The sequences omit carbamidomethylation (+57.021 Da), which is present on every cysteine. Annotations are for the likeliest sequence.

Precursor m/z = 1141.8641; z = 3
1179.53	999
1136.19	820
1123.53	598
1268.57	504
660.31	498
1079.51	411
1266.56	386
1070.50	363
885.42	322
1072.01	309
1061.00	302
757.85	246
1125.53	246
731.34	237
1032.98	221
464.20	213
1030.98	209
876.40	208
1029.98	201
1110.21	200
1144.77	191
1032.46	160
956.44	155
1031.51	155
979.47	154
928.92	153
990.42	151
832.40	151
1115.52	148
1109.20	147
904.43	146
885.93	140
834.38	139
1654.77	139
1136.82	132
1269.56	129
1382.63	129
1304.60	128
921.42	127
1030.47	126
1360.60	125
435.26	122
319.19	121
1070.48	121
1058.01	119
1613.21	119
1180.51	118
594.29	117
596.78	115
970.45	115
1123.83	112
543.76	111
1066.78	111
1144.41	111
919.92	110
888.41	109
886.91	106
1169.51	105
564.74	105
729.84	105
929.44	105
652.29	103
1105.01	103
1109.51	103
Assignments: [(594.29, "y5"), (1179.53, "y11"), (1266.56, "y12 +S"), (1654.77, "y16"), (1032.46, "y21++"), (1061.00, "y22++ +G"), (1382.63, "y29++"), (464.20, "b4"), (660.31, "b6 +PV"), (731.34, "b7 +A"), (832.40, "b8 +T"), (652.29, "b13++"), (1360.60, "b14 +G"), (757.85, "b16++ +PG"), (885.42, "b19++ +PSA"), (928.92, "b20++ +S"), (979.47, "b21++ +T"), (1029.98, "b22++ +T"), (1079.51, "b23++ +V"), (1070.50, "b11-H2O"), (876.40, "b19-H2O++"), (919.92, "b20-H2O++"), (970.45, "b21-H2O++"), (1109.20, "p-H3PO4+++"), (1136.19, "p-NH3+++")]
Sequence: KAPS(ph)PVATAGQSQGPGPSASTTVSPSDTANCSVTK 90%
Monoisotopic mass: 3422.5661 Da; Mass error: +1.3 ppm; Intensity explained: 52%; Cleavages seen: 14 of 34; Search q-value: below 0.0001; Protein match: Sine oculis-binding protein homolog (SOBP, A7XYQ1); Protein positions: 310-344; Protein's organism: Homo sapiens

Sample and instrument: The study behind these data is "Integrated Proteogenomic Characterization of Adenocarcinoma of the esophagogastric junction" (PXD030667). Origin (species): Homo sapiens. Protein cleavage by trypsin. The mass spectrometer was autoflex.